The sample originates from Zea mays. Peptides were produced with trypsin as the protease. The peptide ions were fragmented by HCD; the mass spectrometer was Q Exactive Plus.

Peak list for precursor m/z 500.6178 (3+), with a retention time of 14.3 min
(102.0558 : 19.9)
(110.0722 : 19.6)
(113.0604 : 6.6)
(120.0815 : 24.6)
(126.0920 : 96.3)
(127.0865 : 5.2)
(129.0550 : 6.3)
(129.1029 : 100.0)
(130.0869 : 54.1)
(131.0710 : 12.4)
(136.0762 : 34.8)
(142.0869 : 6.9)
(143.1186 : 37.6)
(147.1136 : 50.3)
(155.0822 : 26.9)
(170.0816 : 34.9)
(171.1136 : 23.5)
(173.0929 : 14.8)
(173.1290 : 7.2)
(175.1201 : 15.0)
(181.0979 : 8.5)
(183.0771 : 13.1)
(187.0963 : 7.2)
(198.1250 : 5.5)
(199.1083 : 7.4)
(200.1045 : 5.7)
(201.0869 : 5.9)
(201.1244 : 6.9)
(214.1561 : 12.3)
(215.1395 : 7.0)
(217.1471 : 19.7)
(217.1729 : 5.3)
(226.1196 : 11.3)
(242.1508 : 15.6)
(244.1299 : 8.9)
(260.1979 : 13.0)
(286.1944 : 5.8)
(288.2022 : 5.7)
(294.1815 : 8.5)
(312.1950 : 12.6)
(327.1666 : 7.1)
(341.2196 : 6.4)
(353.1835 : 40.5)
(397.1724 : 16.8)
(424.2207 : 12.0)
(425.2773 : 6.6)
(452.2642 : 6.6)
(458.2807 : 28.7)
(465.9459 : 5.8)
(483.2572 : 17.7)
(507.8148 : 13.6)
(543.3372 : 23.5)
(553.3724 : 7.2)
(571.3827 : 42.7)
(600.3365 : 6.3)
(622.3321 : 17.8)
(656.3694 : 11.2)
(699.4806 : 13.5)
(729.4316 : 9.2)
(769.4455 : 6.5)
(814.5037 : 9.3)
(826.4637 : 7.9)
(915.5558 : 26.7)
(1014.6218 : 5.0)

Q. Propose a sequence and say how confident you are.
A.
1) EAK[+86.0004]AVTDKPTLIK (near certain, 99%)

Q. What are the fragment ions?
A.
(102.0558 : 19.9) a1
(110.0722 : 19.6) unassigned
(113.0604 : 6.6) unassigned
(120.0815 : 24.6) unassigned
(126.0920 : 96.3) unassigned
(127.0865 : 5.2) unassigned
(129.0550 : 6.3) unassigned
(129.1029 : 100.0) y1-H2O
(130.0869 : 54.1) y1-NH3
(131.0710 : 12.4) unassigned
(136.0762 : 34.8) unassigned
(142.0869 : 6.9) unassigned
(143.1186 : 37.6) unassigned
(147.1136 : 50.3) y1
(155.0822 : 26.9) unassigned
(170.0816 : 34.9) unassigned
(171.1136 : 23.5) unassigned
(173.0929 : 14.8) a2
(173.1290 : 7.2) unassigned
(175.1201 : 15.0) unassigned
(181.0979 : 8.5) unassigned
(183.0771 : 13.1) b2-H2O
(187.0963 : 7.2) unassigned
(198.1250 : 5.5) unassigned
(199.1083 : 7.4) unassigned
(200.1045 : 5.7) unassigned
(201.0869 : 5.9) b2
(201.1244 : 6.9) unassigned
(214.1561 : 12.3) unassigned
(215.1395 : 7.0) unassigned
(217.1471 : 19.7) unassigned
(217.1729 : 5.3) unassigned
(226.1196 : 11.3) unassigned
(242.1508 : 15.6) unassigned
(244.1299 : 8.9) unassigned
(260.1979 : 13.0) y2
(286.1944 : 5.8) y5^2
(288.2022 : 5.7) unassigned
(294.1815 : 8.5) int PTL-H2O
(312.1950 : 12.6) int PTL
(327.1666 : 7.1) unassigned
(341.2196 : 6.4) unassigned
(353.1835 : 40.5) unassigned
(397.1724 : 16.8) b3-H2O
(424.2207 : 12.0) unassigned
(425.2773 : 6.6) int PTLI
(452.2642 : 6.6) unassigned
(458.2807 : 28.7) y8^2
(465.9459 : 5.8) unassigned
(483.2572 : 17.7) unassigned
(507.8148 : 13.6) y9^2
(543.3372 : 23.5) y10^2
(553.3724 : 7.2) y5-H2O
(571.3827 : 42.7) y5
(600.3365 : 6.3) unassigned
(622.3321 : 17.8) unassigned
(656.3694 : 11.2) unassigned
(699.4806 : 13.5) y6
(729.4316 : 9.2) unassigned
(769.4455 : 6.5) unassigned
(814.5037 : 9.3) y7
(826.4637 : 7.9) unassigned
(915.5558 : 26.7) y8
(1014.6218 : 5.0) y9

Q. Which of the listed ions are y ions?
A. y1, y2, y5, y6, y7, y8, y9 and y10.

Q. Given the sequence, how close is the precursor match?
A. The error is +4.9 ppm relative to the theoretical m/z of 500.6154.

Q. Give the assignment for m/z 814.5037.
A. Assignment for m/z 814.5037: y7, i.e. the last 7 residues (DKPTLIK), charge 1+.